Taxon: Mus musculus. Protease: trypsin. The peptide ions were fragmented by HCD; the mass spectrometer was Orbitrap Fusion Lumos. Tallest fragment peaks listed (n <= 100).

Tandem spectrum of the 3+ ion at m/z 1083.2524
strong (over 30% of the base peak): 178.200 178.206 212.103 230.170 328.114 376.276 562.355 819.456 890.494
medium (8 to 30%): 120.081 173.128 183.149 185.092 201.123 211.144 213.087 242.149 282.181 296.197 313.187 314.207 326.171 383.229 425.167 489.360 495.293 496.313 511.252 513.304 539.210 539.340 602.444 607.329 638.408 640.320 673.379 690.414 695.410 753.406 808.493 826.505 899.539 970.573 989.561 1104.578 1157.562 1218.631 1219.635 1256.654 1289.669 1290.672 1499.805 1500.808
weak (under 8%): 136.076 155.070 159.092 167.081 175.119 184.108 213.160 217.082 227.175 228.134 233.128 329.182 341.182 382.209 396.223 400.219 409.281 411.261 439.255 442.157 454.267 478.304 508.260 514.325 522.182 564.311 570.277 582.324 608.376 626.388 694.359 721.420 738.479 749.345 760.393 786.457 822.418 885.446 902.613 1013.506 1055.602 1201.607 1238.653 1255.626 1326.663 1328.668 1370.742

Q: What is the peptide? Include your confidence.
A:
1) TVLLSIQALLSAPNPDDPLANDVAEQWK[+229.1629], probability 99%

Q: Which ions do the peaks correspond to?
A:
- W immonium, 159.09
- a2, 173.13
- b2, 201.12
- whole tag, 230.17
- internal PLA, 282.18
- b3-H2O, 296.20
- internal IQA, 313.19
- b3, 314.21
- internal DPL, 326.17
- internal PDD, 328.11
- internal SIQ, 329.18
- y1, 376.28
- internal PLAN, 396.22
- internal SIQA, 400.22
- b4-H2O, 409.28
- internal PDDP, 425.17
- internal NPDD, 442.16
- b5-H2O, 496.31
- internal PLAND, 511.25
- b5, 514.33
- internal PNPDD, 539.21
- y2, 562.36
- y3, 690.41
- b8-H2O, 808.49
- y4, 819.46
- b8, 826.51
- y5, 890.49
- y6, 989.56
- y8-NH3, 1201.61
- y8, 1218.63
- y8 13C, 1219.64
- y9, 1289.67
- y9 13C, 1290.67
- y11, 1499.81
- y11 13C, 1500.81

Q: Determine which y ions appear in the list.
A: y1, y2, y3, y4, y5, y6, y8, y9 and y11.

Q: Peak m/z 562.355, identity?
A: The peak at m/z 562.355 is y2: the last 2 residues (WK), charge 1+.

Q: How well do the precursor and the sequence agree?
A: Since the calculated m/z is 1083.2519, the error works out to +0.5 ppm.

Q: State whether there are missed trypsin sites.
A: No, none.